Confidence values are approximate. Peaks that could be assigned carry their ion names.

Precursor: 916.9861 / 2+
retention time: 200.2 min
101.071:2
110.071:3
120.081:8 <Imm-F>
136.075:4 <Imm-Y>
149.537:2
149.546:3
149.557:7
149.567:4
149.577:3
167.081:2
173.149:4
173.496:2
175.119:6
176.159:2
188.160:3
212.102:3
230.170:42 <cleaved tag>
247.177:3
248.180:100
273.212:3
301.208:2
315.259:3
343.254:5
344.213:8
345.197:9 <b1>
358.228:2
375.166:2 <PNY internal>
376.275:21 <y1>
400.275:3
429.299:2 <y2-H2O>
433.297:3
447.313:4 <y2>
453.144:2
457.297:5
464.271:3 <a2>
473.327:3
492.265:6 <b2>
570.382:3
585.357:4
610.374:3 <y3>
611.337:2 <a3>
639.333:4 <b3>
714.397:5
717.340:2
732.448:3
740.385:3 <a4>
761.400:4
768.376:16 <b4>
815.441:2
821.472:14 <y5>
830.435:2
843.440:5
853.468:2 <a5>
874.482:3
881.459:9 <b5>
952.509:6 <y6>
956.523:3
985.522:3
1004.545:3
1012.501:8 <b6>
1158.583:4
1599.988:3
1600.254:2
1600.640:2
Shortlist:
1. [TMT6plex]-DFFEIMPNYAK[TMT6plex]: secure, 99%
Formula: C81[13C]8H131N15[15N]2O22S
Precursor mass error: -0.4 ppm
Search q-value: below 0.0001

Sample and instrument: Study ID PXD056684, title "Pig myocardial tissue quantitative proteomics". This sample is of Sus scrofa domesticus origin. Conditions of this sample: strain: Large White; material: myocardial tissue. The digestion used trypsin. The mass spectrometer used was Orbitrap Fusion, with HCD as the fragmentation method.